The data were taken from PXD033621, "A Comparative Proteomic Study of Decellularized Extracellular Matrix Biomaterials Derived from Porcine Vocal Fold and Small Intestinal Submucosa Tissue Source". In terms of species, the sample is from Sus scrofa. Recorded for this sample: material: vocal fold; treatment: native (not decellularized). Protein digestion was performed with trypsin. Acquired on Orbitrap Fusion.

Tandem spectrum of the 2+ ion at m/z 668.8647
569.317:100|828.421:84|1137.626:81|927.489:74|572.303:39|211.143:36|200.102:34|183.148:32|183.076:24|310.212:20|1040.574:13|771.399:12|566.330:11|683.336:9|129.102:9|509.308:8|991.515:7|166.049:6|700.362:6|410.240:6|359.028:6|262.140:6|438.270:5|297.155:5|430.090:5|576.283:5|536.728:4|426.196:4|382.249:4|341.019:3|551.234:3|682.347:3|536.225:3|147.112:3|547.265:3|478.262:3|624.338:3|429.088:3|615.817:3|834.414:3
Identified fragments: {"y1+ +K": 147.112, "y2+ +D": 262.140, "y5+ +PNV": 572.303, "y6+ +Q": 700.362, "y7+ +A": 771.399, "y8+ +G": 828.421, "y9+ +V": 927.489, "y10+ +L": 1040.574, "y11+ +P": 1137.626, "y11++": 569.317, "b2+ +AQ": 200.102, "b3+ +P": 297.155, "b4+ +L": 410.240, "b5+ +V": 509.308, "b6+ +G": 566.330, "y1-H2O+": 129.102, "y6-H2O+": 682.347, "y6-NH3+": 683.336, "y12-H2O++": 624.338, "b2-NH3+": 183.076, "PL-CO internal": 183.148, "PL internal": 211.143, "PLV internal": 310.212, "PNVD internal": 426.196, "QPLV internal": 438.270}
Potential peptides: {"AQPLVGAQPNVDK": "99%"}
Mods: none
Formula: C58H97N17O19
Backbone bonds with an ion: 9 of 12
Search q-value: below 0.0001
Observed mass: 1335.715 Da
Stretches of unproven order: A1-Q2, P9-V11